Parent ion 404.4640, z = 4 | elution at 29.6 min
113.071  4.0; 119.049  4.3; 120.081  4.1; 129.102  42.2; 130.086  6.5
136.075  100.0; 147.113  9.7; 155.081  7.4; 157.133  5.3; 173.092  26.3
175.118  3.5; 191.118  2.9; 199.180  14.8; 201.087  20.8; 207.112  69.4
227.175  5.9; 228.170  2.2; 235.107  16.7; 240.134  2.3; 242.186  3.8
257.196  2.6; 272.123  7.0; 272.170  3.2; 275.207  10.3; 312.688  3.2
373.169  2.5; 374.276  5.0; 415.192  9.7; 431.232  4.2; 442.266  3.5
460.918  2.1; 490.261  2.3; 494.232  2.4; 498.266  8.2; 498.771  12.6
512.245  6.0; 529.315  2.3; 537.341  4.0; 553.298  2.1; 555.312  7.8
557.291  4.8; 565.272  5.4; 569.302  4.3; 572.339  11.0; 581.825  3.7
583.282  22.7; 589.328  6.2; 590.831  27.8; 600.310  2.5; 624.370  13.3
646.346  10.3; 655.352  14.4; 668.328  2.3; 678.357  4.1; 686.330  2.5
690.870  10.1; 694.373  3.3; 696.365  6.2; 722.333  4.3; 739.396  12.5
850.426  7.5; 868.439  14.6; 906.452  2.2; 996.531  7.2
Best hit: AYAEALKEN(deam)SYVKK (99%)
PTMs: deamidation on N9; Elemental formula: C73H115N17O24; From protein: Tropomodulin-1 (TMOD1, P28289); Position in protein: 215-228; Taxon: Homo sapiens; Neutral mass: 1613.827 Da; Residues the ladder does not order: A1-Y2
Fragment ions: 136.08 (immonium Y), 207.11 (a2), 129.10 (y1-H2O), 590.83 (y10^2), 173.09 (AE-CO internal), 201.09 (AE internal), 235.11 (b2), 868.44 (y7), 655.35 (y11^2), 624.37 (y5), 498.77 (y8^2), 739.40 (y6), 646.35 (y11-H2O^2), 275.21 (y2), 690.87 (y12^2), 147.11 (y1), 555.31 (y9^2), 850.43 (y7-H2O), 996.53 (y8), 272.12 (AEA internal), 130.09 (y1-NH3), 374.28 (y3), 537.34 (y4), 242.19 (LK internal), 581.83 (y10-H2O^2), 442.27 (EALK internal), 312.69 (y5^2), 257.20 (y2-H2O), 373.17 (KEN(deam) internal), 490.26 (y8-NH3^2), 228.17 (VK internal), 460.92 (y12^3)

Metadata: The sample was taken from Homo sapiens. Digestion: trypsin. Fragmentation used: HCD.